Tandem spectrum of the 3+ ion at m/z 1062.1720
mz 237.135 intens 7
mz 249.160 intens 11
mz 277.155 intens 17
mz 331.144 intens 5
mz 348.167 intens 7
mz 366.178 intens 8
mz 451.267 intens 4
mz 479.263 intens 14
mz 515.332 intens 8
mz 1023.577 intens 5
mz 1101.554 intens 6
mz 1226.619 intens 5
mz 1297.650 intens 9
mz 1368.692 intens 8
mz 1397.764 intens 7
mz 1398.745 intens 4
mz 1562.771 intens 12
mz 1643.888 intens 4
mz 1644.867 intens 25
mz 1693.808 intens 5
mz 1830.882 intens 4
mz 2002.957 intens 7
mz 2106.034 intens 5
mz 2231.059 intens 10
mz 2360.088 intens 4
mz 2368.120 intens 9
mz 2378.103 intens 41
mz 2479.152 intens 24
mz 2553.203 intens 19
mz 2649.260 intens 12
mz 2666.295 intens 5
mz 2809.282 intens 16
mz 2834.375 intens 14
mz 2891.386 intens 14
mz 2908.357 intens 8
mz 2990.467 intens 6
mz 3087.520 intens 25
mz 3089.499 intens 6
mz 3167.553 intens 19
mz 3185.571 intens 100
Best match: IYVC[Carbamidomethyl]GITPYDATHMGHAATYNAFDLVQR (prob. 90%)
Modifications: carbamidomethylation on C4; Chemical formula: C142H210N38O42S2; Monoisotopic mass: 3183.4906 Da; Precursor error: +1.1 ppm; Backbone bonds with an ion: 13 of 27; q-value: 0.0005; From protein: L-cysteine:1D-myo-inositol 2-amino-2-deoxy-alpha-D-glucopyranoside ligase (mshC, A0ABY3Z9M7); Protein's organism: Streptomyces rimosus; Observed mass: 3183.494 Da
Identified fragments: y21 (2378.103), y22 (2479.152), b2 (277.155), y25 (2809.282), y24 (2649.260), y14 (1562.771), a2 (249.160), y11 (1297.650), y12 (1368.692), y26 (2908.357), y4 (515.332), y18 (2002.957), y15 (1693.808), y10 (1226.619), internal C[Carbamidomethyl]GI (331.144), y21-H2O (2360.088), y16 (1830.882)

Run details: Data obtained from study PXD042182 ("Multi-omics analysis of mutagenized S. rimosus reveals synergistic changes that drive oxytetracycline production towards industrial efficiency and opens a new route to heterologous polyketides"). Origin (species): Streptomyces rimosus subsp. rimosus. Recorded for this sample: material: cells. The digest was prepared with trypsin. The instrument used was Q Exactive HF. Fragment peaks have been charge-reduced to 1+ wherever their charge could be determined.